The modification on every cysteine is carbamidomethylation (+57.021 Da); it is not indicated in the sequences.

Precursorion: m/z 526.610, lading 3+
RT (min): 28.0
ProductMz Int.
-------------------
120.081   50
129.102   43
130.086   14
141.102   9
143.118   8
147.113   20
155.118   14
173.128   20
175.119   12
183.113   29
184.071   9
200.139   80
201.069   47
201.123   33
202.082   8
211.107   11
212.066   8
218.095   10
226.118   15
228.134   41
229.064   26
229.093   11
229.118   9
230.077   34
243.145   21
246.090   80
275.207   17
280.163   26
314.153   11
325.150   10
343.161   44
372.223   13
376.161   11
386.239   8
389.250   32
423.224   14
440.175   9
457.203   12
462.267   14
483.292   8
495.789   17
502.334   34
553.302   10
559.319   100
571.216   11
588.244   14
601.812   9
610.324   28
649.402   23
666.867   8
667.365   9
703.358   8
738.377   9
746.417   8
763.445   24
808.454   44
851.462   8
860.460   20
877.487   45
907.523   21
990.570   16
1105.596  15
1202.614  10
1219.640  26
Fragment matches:
- immonium F, 120.081
- y1-H2O, 129.102
- y1-NH3, 130.086
- y1, 147.113
- int. NI-CO, 200.139
- int. DI-CO, 201.123
- int. ND-CO, 202.082
- a2, 218.095
- int. NI, 228.134
- b2-NH3, 229.064
- int. NN, 229.093
- int. DI, 229.118
- int. ND, 230.077
- int. NK, 243.145
- b2, 246.090
- y2, 275.207
- int. IND, 343.161
- y3-NH3, 372.223
- int. NNF, 376.161
- y3, 389.250
- int. NIND, 457.203
- y8²⁺, 495.789
- y4, 502.334
- y9²⁺, 553.302
- b5-NH3, 571.216
- b5, 588.244
- y10-NH3²⁺, 601.812
- y10²⁺, 610.324
- y5, 649.402
- y11²⁺, 666.867
- y11²⁺ M+1, 667.365
- y6-NH3, 746.417
- y6, 763.445
- y7-NH3, 860.460
- y7, 877.487
- y8, 990.570
- y9, 1105.596
- y10-NH3, 1202.614
- y10, 1219.640
Top hit: MNINDINNFLNKK
Posterior probability: 99%
Monoisotopic mass: 1576.8032 Da; Intensity explained: 66%; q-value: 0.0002; Taxon: Acetivibrio thermocellus
Probable second peptide in the scan: KGVTPPIDVLPSLSR (3+), giving y1 175.119, b4 386.239, y4 462.267, b5 483.292, y5 559.319, b8 808.454, b9 907.523

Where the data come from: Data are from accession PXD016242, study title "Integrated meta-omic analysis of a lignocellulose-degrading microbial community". Conditions of this sample: organism: SEM1b microbial consortium (Ruminiclostridium thermocellum, Coprothermobacter proteolyticus, Methanothermobacter thermautotrophicus and others); material: cells from culture; medium: spruce cellulose medium; time: 13 h. The digest was prepared with trypsin. Spectra were recorded on Q Exactive using HCD fragmentation.